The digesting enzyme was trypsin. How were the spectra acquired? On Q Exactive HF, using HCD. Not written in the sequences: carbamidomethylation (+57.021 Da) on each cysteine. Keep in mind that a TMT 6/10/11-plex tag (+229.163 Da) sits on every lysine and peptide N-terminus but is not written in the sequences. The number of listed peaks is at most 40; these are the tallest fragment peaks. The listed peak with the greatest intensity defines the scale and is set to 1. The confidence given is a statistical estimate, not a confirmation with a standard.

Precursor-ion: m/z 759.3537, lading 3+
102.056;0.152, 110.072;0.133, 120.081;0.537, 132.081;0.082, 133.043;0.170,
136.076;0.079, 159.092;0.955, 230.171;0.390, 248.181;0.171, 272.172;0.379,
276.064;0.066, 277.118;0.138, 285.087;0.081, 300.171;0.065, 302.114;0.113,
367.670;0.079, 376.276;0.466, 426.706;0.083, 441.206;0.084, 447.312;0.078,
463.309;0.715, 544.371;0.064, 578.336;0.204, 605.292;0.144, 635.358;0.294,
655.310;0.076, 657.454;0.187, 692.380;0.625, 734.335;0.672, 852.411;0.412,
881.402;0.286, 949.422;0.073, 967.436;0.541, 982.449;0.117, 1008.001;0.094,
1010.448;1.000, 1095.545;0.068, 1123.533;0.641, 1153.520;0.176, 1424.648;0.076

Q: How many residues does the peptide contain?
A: It contains 16 residues.

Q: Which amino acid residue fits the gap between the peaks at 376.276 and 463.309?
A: The step is 87.033; serine (S) has residue mass 87.032 and matches it.

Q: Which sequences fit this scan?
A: GTGCEFELWDCGGDSK
How sure: 99%

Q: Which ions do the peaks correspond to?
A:
m/z 102.056: imm E
m/z 120.081: imm F
m/z 133.043: imm C(cam)
m/z 159.092: imm W
m/z 230.171: intact tag
m/z 276.064: internal DC
m/z 277.118: internal EF
m/z 300.171: internal LW
m/z 302.114: internal WD
m/z 376.276: y1
m/z 426.706: y6^2+
m/z 463.309: y2
m/z 578.336: y3
m/z 605.292: b4
m/z 635.358: y4
m/z 692.380: y5
m/z 734.335: b5
m/z 852.411: y6
m/z 881.402: b6
m/z 949.422: y7-H2O
m/z 967.436: y7
m/z 982.449: a7
m/z 1010.448: b7
m/z 1123.533: b8
m/z 1153.520: y8
m/z 1424.648: b10

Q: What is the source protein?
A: Intraflagellar transport protein 22 homolog (Ift22, Q5FVJ7), residues 54 to 69.

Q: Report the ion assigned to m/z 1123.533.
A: The annotation at m/z 1123.533 is b8, which stands for the first 8 residues (GTGCEFEL), charge 1+.

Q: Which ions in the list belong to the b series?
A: b4, b5, b6, b7, b8 and b10.